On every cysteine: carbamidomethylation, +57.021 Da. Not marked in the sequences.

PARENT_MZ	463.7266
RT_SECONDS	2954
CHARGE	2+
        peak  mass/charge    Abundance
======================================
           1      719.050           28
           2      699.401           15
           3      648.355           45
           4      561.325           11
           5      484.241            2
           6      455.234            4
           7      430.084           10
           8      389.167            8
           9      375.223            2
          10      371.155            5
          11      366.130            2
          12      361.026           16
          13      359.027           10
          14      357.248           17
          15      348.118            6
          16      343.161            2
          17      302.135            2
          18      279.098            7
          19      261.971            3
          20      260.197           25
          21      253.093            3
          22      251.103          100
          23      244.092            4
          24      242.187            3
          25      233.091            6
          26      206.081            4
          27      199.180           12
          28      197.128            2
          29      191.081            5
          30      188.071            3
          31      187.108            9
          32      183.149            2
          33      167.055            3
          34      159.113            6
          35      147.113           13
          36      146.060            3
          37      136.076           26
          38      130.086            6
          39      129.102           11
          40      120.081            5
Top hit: DYSVSDLK (prob. 0.99)
Modified residues: none
Precursor error: -0.7 ppm
Species: Drosophila melanogaster
Observed mass: 925.439 Da
Order not shown by the fragments: D1-Y2, V4-S5
Peak labels: a2 = 251.103 | y6 = 648.355 | imm Y = 136.076 | y2 = 260.197 | y1 = 147.113 | y5 = 561.325 | y1-H2O = 129.102 | int(SV) = 187.108 | int(SVSD) = 389.167 | b2 = 279.098 | b3-H2O = 348.118 | y1-NH3 = 130.086 | int(SV-CO) = 159.113 | y2-H2O = 242.187 | int(VSD) = 302.135 | y3 = 375.223 | b3 = 366.130

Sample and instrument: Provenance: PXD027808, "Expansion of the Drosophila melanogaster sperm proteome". The sample under study is from Drosophila melanogaster. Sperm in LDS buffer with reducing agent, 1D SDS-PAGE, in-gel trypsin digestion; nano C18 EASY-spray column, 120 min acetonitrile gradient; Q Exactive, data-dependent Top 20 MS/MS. Conditions of this sample: strain: w1118; material: sperm from seminal vesicles; time: 7 days old; medium: cornmeal medium. Proteins were cut into peptides with trypsin. Acquired on Q Exactive.